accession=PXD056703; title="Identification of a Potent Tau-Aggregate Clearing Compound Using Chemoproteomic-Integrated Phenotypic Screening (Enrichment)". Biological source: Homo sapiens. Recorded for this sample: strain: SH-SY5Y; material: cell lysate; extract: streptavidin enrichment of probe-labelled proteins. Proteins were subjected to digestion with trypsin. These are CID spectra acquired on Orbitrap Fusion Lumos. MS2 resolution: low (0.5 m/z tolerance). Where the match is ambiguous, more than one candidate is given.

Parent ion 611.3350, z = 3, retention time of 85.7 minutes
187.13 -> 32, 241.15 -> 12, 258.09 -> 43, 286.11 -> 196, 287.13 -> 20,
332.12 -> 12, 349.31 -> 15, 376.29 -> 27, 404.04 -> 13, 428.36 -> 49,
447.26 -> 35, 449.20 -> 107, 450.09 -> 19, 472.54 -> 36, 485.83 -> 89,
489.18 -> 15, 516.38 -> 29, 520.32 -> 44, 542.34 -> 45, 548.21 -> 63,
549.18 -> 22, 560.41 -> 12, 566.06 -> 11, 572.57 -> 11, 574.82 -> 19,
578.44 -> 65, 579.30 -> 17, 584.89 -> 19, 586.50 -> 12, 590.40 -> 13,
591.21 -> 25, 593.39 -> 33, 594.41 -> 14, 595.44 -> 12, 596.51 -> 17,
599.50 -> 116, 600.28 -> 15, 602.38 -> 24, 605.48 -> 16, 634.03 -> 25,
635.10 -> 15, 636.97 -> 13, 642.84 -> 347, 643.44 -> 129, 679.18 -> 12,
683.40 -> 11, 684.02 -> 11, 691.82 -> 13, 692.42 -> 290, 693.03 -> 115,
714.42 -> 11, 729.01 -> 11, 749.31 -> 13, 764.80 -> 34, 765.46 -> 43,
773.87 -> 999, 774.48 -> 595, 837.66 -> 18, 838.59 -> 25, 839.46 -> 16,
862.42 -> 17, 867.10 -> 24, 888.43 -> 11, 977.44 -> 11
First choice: VWYVSNIDGTHIAK[TMT6plex]
Estimated probability: 99%
Elemental formula: C82[13C]4H131N20[15N]O23 | Calculated monoisotopic mass: 1830.9831 Da | Precursor mass error: +0.0 ppm | Bond coverage: 9 of 13 | Source protein: Glucose-6-phosphate isomerase (GPI, P06744) | Residues: 181-194 | Taxon: Homo sapiens | Measured neutral mass: 1830.983 Da | Order not fixed by the main ion series: N6-I7, G9-I12
Marked peaks:
a2 258.09
b2 286.11
y1 376.29
y6^2+ 428.36
y2 447.26
b3 449.20
b3 isotope 450.09
y7^2+ 485.83
a4 520.32
b4 548.21
b4 isotope 549.18
y9^2+ 599.50
y10^2+ 642.84
y11^2+ 692.42
y12^2+ 773.87
y13^2+ 867.10